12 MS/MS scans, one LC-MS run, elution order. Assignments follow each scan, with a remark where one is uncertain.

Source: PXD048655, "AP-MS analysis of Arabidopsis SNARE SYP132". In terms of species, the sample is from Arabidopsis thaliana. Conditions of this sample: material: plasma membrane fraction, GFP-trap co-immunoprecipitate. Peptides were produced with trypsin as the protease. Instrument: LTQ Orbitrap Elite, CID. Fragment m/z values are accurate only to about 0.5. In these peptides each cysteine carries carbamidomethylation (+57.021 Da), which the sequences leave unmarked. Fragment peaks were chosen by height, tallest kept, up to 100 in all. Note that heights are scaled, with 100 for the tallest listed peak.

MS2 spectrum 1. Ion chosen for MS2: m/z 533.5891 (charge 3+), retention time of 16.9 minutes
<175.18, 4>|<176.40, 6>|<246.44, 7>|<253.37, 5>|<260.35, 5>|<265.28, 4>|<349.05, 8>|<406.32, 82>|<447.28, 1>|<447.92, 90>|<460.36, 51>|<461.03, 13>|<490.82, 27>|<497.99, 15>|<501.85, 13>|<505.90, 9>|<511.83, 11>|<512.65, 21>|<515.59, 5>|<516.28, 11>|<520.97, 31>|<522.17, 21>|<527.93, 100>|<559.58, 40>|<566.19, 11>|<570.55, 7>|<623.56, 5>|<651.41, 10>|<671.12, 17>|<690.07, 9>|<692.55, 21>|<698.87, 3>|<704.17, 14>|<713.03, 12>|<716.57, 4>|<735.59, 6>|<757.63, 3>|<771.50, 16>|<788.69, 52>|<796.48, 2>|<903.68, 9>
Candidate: EESRGNDDHVTAIR - 99%
Theoretical neutral mass: 1597.7445 Da
Matched intensity: 71%
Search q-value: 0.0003
Order not fixed by the main ion series: S3-D7, H9-V10, T11-I13
Assignments:
175.18: y1
349.05: y6^2
406.32: y7^2
447.92: y12^3
460.36: y4
490.82: y13^3
520.97: y9^2 or b9^2
527.93: p-H2O^3
559.58: y5 or b5
570.55: b10^2
671.12: y12^2
704.17: b13-H2O^2
713.03: b13^2
735.59: y13^2
788.69: b7
903.68: b8

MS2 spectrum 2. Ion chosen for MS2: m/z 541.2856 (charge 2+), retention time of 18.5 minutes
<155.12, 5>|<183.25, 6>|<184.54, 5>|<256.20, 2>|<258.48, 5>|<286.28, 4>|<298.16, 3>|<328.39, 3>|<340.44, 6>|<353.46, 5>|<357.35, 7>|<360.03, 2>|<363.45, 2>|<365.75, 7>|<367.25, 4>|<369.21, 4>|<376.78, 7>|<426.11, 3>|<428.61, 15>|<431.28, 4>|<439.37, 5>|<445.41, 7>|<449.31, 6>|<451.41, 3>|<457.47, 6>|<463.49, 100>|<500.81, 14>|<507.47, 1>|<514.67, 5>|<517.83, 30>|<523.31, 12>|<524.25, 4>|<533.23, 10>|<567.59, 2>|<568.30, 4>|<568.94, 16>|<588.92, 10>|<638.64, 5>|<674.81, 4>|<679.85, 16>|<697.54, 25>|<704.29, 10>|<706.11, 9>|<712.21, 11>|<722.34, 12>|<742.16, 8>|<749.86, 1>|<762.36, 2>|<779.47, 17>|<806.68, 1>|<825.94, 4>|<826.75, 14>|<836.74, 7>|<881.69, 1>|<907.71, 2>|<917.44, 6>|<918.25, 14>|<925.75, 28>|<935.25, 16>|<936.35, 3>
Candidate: GVVEEAHNVK - 99%
Theoretical neutral mass: 1080.5564 Da
Matched intensity: 36%
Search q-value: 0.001
Order not fixed by the main ion series: G1-V2, E5-H7, V9-K10
Assignments:
256.20: b3
357.35: a4
367.25: b4-H2O
463.49: y8^2
697.54: y6
722.34: b7
826.75: y7
836.74: b8
925.75: y8

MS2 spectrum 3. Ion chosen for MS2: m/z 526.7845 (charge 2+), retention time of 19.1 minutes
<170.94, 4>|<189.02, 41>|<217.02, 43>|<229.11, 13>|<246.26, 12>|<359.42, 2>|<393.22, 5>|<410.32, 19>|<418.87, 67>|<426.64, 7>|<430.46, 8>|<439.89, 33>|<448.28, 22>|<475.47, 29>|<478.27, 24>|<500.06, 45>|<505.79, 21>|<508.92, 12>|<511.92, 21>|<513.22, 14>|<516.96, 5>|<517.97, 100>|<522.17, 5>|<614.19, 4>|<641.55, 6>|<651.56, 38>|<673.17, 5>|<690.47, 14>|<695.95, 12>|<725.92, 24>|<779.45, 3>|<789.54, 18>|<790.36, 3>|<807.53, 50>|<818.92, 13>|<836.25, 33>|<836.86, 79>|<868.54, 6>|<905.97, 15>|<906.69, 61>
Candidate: SEGKEYIVK - 99%
Theoretical neutral mass: 1051.5550 Da
Matched intensity: 58%
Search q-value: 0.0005
Order not fixed by the main ion series: S1-E2, G3-K4, E5-Y6
Assignments:
189.02: a2
217.02: b2
229.11: y2-NH3
246.26: y2 or a3
359.42: y3
418.87: y7^2
513.22: b5-H2O
517.97: p-H2O^2
651.56: y5
789.54: b7-H2O
807.53: b7
836.86: y7
906.69: b8

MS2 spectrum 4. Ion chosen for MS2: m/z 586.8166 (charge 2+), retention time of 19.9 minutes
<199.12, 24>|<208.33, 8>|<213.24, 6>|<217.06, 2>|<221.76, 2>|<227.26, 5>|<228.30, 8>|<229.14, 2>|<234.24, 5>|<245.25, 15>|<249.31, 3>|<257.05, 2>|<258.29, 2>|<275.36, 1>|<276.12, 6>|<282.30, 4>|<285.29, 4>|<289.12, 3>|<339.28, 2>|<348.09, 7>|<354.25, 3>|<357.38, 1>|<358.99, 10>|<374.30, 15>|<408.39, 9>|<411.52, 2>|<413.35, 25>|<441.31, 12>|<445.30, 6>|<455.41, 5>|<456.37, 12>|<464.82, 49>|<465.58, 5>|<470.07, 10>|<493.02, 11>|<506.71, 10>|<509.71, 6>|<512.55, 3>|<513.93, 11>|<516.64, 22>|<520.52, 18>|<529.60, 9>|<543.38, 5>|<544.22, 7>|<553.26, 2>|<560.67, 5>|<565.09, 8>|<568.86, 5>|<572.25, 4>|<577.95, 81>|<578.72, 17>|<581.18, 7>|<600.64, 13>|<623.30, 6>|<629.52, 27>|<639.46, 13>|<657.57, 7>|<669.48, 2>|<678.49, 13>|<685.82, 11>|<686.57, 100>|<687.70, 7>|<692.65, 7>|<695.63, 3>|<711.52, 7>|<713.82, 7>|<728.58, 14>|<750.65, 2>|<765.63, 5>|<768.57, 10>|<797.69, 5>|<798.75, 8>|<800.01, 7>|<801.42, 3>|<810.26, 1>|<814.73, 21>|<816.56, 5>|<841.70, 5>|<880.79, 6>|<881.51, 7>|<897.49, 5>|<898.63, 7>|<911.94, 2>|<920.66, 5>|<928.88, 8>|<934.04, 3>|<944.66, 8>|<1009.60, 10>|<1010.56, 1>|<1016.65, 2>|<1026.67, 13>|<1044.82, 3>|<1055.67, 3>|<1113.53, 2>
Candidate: DENKGLAAVQK - 99%
Theoretical neutral mass: 1171.6197 Da
Matched intensity: 52%
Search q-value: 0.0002
Order not fixed by the main ion series: none
Assignments:
227.26: b2-H2O
245.25: b2
258.29: y2-NH3
275.36: y2
374.30: y3
445.30: y4
464.82: y9^2
513.93: b10^2
516.64: y5
529.60: y10^2
577.95: p-H2O^2
629.52: y6
639.46: b6-H2O
657.57: b6
686.57: y7
687.70: y7 isotope
711.52: b7-NH3
728.58: b7
797.69: y8-NH3
814.73: y8
881.51: b9-NH3
898.63: b9
928.88: y9
1009.60: b10-NH3
1010.56: b10-NH3 isotope
1026.67: b10

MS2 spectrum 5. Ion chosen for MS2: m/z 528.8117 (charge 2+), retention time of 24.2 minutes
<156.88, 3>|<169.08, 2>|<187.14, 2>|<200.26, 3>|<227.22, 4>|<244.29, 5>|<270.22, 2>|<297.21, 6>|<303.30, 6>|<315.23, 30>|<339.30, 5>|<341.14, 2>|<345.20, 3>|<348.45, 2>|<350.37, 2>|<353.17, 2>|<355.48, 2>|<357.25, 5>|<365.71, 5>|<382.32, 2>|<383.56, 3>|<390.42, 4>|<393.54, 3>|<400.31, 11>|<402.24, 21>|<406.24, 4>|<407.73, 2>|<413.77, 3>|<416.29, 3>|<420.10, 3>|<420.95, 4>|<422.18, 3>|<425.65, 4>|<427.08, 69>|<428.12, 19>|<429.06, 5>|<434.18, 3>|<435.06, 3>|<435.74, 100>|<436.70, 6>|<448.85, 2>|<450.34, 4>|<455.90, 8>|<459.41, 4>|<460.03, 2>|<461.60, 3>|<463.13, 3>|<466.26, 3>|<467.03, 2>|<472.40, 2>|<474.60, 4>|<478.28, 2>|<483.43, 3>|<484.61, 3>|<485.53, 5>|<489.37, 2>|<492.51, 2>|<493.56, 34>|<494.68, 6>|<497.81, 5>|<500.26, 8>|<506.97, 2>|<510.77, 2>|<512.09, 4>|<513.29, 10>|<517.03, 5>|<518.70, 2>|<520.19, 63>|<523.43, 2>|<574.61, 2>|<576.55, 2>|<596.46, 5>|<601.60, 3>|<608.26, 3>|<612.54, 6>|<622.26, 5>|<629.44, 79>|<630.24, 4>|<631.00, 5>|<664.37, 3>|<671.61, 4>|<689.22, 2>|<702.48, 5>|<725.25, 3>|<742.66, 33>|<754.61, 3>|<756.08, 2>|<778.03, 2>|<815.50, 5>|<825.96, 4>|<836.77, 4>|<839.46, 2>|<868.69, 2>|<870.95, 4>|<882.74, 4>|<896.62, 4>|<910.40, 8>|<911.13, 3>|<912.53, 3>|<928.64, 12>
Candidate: ADQIVNLRK - 99%
Theoretical neutral mass: 1055.6087 Da
Matched intensity: 50%
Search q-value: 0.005
Order not fixed by the main ion series: V5-N6
Assignments:
187.14: b2
297.21: b3-H2O
303.30: y2
315.23: b3
400.31: a4
416.29: y3
435.74: y7^2
455.90: b8^2
493.56: y8^2
513.29: y4-NH3
520.19: p-H2O^2
629.44: y5
742.66: y6
754.61: b7
910.40: b8

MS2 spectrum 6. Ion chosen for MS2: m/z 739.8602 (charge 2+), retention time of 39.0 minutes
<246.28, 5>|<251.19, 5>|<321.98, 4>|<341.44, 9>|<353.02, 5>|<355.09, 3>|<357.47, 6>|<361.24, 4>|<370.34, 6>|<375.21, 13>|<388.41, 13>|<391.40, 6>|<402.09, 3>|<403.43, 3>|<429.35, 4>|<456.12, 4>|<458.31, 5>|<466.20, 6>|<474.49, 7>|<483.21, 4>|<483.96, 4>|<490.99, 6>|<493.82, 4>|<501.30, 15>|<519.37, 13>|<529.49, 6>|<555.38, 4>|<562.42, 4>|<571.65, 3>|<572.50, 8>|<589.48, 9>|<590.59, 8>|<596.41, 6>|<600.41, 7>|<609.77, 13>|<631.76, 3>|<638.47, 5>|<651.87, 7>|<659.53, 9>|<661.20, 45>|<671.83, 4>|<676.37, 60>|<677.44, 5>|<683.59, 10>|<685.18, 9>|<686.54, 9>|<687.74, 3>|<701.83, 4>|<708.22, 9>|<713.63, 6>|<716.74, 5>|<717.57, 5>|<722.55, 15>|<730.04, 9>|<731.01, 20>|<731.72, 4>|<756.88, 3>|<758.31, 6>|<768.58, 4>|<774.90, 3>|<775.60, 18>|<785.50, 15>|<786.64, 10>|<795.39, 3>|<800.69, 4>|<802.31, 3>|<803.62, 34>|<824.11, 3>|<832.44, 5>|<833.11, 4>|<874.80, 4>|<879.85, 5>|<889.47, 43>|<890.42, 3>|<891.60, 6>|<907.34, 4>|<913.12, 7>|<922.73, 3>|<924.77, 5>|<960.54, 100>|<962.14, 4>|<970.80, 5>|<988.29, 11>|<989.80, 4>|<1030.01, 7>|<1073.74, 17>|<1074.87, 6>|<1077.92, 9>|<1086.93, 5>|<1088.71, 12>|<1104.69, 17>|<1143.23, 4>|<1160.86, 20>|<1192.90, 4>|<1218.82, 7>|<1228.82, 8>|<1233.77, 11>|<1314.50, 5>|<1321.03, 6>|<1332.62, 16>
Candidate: SACSLANVSDVEVK - 99%
Theoretical neutral mass: 1477.7083 Da
Matched intensity: 56%
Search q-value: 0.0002
Order not fixed by the main ion series: S1-A2
Assignments:
246.28: y2
375.21: y3
388.41: b4-H2O or y7^2
474.49: y4
501.30: b5-H2O
519.37: b5
562.42: a6
589.48: y5
659.53: y6-NH3
661.20: y12^2
676.37: y6
677.44: y6 isotope
686.54: b7-H2O
731.01: p-H2O^2
775.60: y7
785.50: b8-H2O
786.64: b8-H2O isotope
803.62: b8
889.47: y8
960.54: y9
1073.74: y10
1074.87: y10 isotope
1104.69: b11
1160.86: y11
1233.77: b12
1332.62: b13

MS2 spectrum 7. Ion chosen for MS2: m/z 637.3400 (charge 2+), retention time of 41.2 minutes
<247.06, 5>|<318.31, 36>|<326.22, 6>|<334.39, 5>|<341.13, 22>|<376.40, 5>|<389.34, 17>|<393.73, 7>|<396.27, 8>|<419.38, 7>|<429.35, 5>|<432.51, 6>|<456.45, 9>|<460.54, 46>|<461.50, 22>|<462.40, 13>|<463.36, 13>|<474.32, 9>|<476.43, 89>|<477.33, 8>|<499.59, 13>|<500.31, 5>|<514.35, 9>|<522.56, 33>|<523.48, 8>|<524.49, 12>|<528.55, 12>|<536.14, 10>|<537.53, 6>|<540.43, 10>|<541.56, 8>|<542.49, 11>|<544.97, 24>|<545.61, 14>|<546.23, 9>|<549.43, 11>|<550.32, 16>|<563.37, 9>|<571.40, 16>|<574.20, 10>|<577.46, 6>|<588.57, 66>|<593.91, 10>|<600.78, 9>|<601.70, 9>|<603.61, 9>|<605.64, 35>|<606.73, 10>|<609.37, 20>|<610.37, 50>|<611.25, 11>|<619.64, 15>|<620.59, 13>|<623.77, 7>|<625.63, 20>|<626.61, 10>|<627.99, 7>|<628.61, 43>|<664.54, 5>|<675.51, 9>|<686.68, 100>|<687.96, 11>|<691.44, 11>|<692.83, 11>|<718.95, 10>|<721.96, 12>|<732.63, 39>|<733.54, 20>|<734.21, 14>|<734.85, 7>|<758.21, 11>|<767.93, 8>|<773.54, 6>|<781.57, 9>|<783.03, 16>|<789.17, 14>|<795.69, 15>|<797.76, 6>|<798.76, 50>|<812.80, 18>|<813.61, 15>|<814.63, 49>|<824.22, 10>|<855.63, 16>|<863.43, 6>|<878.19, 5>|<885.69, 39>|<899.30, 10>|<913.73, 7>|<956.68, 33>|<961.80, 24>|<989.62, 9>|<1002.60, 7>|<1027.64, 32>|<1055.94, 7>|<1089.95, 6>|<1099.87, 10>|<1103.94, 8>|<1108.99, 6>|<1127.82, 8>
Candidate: M(+15.99)VAAAQPIPGFR - 99%
Theoretical neutral mass: 1272.6649 Da
Matched intensity: 36%
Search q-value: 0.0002
Order not fixed by the main ion series: M1-V2, P7-I8, P9-R12
Assignments:
318.31: b3
389.34: b4
432.51: a5
460.54: b5
476.43: y4
477.33: y4 isotope
571.40: b6-NH3 or y5-H2O
588.57: b6
628.61: p-H2O^2
686.68: y6
781.57: b8-NH3
814.63: y7
885.69: y8
956.68: y9
1027.64: y10

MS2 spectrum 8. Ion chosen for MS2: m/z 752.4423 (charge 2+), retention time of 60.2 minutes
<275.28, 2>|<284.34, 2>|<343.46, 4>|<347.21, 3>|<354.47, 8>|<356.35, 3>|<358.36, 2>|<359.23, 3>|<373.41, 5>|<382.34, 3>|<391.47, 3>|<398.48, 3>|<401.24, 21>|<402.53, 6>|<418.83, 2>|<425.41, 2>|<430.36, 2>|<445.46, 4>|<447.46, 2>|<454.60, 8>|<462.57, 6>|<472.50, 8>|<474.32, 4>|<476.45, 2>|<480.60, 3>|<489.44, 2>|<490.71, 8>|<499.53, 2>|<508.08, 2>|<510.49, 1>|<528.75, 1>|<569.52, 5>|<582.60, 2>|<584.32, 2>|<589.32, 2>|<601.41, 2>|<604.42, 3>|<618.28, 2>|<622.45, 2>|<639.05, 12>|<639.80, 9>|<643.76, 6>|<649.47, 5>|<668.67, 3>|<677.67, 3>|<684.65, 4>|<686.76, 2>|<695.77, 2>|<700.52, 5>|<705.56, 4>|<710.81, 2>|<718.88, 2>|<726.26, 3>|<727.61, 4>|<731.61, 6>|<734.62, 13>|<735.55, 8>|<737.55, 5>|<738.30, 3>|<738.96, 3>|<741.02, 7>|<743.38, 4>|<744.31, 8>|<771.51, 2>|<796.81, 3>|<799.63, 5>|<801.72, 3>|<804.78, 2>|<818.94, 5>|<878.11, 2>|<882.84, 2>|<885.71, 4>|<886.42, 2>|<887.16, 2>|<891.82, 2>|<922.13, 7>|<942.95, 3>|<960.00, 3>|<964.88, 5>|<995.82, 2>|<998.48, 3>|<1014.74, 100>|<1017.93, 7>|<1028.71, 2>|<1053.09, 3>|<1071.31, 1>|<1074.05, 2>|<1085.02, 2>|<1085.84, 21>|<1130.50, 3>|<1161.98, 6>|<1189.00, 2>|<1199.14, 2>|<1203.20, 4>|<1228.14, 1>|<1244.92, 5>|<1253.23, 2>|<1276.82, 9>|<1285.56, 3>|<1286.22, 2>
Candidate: FASIAPVITLGSISK - 99%
Theoretical neutral mass: 1502.8708 Da
Matched intensity: 33%
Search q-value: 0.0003
Order not fixed by the main ion series: F1-I4, P6-I8, L10-K15
Assignments:
401.24: b4-H2O
472.50: b5-H2O
569.52: b6-H2O
604.42: y6
705.56: y7
799.63: b8
1014.74: y10
1085.84: y11

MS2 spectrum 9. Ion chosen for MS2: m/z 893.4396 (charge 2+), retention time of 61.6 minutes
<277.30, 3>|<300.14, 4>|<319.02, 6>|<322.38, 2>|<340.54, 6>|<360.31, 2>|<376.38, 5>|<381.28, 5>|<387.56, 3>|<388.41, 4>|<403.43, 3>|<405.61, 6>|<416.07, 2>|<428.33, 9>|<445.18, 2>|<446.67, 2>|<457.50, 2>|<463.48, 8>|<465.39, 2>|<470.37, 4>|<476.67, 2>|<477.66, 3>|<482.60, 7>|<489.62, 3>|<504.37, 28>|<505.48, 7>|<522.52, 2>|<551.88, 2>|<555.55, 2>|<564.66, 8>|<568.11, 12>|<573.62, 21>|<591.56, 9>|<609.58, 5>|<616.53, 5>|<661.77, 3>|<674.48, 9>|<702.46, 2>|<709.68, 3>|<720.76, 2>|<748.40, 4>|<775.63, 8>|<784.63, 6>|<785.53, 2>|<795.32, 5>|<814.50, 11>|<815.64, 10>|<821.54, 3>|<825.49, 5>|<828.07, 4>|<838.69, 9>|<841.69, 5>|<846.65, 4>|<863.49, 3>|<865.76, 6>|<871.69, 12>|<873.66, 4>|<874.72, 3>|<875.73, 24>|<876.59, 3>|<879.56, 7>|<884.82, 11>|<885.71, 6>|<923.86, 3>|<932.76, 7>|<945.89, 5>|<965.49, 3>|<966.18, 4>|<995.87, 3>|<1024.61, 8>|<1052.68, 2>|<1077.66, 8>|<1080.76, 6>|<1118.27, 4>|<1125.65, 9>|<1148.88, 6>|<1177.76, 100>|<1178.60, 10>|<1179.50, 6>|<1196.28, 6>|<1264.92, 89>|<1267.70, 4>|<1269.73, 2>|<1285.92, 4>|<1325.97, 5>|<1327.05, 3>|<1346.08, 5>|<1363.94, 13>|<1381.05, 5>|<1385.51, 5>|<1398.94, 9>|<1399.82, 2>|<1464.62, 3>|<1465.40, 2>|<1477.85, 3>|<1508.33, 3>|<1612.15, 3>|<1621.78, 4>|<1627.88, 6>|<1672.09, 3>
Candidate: TGYTVSPDAMFDIQIK - 99%
Theoretical neutral mass: 1784.8655 Da
Matched intensity: 45%
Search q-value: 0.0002
Order not fixed by the main ion series: T1-G2, A9-F11, Q14-K16
Assignments:
322.38: b3
388.41: y3
504.37: b5-H2O
505.48: b5-H2O isotope
522.52: b5
591.56: b6-H2O
609.58: b6
616.53: y5
814.50: y14^2
821.54: b8
884.82: p-H2O^2
1080.76: y9
1177.76: y10
1178.60: y10 isotope
1264.92: y11
1267.70: b12-H2O
1285.92: b12
1363.94: y12
1398.94: b13
1399.82: b13 isotope
1627.88: y14

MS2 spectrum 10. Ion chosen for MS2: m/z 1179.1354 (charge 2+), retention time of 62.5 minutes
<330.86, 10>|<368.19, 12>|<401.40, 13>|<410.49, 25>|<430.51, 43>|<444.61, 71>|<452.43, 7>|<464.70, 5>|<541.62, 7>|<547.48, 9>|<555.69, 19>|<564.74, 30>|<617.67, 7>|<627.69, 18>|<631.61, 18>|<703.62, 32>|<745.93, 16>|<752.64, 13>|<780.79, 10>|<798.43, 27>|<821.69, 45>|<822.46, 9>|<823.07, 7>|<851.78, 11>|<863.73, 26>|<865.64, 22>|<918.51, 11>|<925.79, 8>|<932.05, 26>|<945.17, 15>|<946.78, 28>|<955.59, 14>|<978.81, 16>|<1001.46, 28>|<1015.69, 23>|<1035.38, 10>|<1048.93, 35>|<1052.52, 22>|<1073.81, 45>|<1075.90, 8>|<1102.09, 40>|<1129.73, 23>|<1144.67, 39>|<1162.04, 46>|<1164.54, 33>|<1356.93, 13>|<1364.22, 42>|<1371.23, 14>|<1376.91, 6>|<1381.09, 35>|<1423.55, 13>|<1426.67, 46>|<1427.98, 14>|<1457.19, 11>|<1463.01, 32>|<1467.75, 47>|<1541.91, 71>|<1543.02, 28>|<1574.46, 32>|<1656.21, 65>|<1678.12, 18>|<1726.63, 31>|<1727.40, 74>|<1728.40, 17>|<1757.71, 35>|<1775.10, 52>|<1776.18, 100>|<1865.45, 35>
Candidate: no reliable match

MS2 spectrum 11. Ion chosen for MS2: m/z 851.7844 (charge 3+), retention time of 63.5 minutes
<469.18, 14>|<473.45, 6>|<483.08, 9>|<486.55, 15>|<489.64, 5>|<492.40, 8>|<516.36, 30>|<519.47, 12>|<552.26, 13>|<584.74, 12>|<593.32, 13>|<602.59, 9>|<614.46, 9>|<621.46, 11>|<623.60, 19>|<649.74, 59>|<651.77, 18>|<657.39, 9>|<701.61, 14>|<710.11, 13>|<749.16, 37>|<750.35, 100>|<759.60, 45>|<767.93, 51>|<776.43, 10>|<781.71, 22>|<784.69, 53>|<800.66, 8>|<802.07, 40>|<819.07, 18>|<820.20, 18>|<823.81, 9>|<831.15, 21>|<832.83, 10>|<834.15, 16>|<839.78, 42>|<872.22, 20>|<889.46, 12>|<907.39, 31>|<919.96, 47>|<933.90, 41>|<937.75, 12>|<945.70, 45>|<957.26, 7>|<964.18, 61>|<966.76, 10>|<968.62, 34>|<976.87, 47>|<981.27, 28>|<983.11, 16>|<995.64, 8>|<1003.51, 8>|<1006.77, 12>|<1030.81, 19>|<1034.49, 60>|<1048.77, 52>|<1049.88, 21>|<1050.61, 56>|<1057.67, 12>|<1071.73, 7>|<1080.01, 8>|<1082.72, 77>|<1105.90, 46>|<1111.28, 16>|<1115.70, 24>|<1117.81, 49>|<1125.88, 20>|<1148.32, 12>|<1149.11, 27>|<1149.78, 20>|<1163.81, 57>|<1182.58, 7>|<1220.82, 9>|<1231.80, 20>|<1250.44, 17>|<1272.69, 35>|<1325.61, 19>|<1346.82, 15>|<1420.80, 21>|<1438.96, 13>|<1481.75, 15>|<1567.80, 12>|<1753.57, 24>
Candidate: LIVEPAEGGEQTTLEADVVLVSAGR - 90%
Theoretical neutral mass: 2552.3334 Da
Matched intensity: 19%
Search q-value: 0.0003
Order not fixed by the main ion series: V3-P5, A6-E10, Q11-T13, L20-V21, S22-R25
Assignments:
552.26: b5
602.59: y6
701.61: y7
784.69: b15^2
800.66: y8
820.20: b16^2
957.26: y19-H2O^2
976.87: b19^2
995.64: b10
1082.72: b21^2
1115.70: y11
1163.81: y23^2
1220.82: y24^2
1325.61: b13
1567.80: b15

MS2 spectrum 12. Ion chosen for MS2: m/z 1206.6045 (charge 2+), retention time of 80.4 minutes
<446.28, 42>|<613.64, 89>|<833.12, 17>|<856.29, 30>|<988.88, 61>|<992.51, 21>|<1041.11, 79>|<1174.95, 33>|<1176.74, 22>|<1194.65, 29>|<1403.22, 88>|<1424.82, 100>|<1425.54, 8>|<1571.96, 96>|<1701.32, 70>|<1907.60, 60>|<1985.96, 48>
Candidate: LPSESVVEFFTALCGVSAEELK - 90%
Theoretical neutral mass: 2411.1930 Da
Matched intensity: 49%
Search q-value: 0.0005
Order not fixed by the main ion series: L1-E4, S5-V6, V7-E8, F10-T11, A12-L13, C14-K22
Assignments:
613.64: b6
988.88: b9
992.51: y9
1176.74: y11
1424.82: y13
1571.96: y14
1985.96: y18